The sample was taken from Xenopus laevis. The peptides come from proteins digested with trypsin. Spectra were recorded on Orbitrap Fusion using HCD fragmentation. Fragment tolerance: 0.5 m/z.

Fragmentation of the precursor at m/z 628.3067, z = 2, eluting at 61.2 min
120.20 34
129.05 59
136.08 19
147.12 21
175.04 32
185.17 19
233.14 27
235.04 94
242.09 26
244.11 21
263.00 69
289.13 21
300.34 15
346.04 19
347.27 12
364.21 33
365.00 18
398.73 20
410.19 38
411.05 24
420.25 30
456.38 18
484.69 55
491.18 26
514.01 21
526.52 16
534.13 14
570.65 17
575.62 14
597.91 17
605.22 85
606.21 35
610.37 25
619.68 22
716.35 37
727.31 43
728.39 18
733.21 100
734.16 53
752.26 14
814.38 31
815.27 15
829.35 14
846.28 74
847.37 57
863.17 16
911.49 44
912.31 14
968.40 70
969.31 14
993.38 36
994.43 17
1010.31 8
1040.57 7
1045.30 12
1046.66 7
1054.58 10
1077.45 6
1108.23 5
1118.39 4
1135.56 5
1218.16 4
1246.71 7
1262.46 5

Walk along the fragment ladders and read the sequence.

The precursor, m/z 628.3067 with charge state 2+, has neutral mass 1254.599 Da.

In the y series, reading runs from the C-terminus and begins at water plus a proton (19.018):
y1 175.04: +156.02 = R
y(n) 420.25: +245.21 = a gap, perhaps M + N
y(n) 491.18: +70.93 = A
y(n) 605.22: +114.04 = N
y(n) 733.21: +127.99 = K/Q
y(n) 846.28: +113.07 = L/I
y(n) 993.38: +147.10 = F
Between the last y ion and the whole peptide (MH+): 262.23 = a gap, perhaps D + F, or D + M(+15.99), or M + M, or V + Y

From the N-terminus, the b series, with one proton (1.007) as its origin:
b2 263.00: +261.99 = a gap, perhaps D + F, or D + M(+15.99), or M + M, or V + Y
b3 410.19: +147.19 = F
b(n) 1010.31: +600.12 = a gap, left open
How far from the last b ion to MH+ minus water? 227.29 = a gap, perhaps A + R, or K/Q + V, or L/I + N

Joining the ladders at b 1010.31 and y 420.25: 173.95 = a gap, perhaps A + C, or S + S
Joining the ladders at b 1010.31 and y 175.04: 71.26 = A

That gives [gap 261.99]FL(K/Q)NA[gap 173.95]AR; these steps do not settle the rest. L = Leu or Ile.

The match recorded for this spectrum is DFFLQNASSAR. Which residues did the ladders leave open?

261.99 Da is DF, whose residues add up to 262.095.
173.95 Da is SS, whose residues add up to 174.064.
Calculated mass 1254.599 Da; observed 1254.599 Da.

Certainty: 99%
Matched peaks: 175.04 [y1], 420.25 [y4], 491.18 [y5], 605.22 [y6], 733.21 [y7], 846.28 [y8], 993.38 [y9], 570.65 [y10^2+], 263.00 [b2], 410.19 [b3], 1010.31 [b9], 829.35 [y8-NH3], 235.04 [a2], 120.20 [imm. F], 606.21 [y6 isotope], 734.16 [y7 isotope], 994.43 [y9 isotope]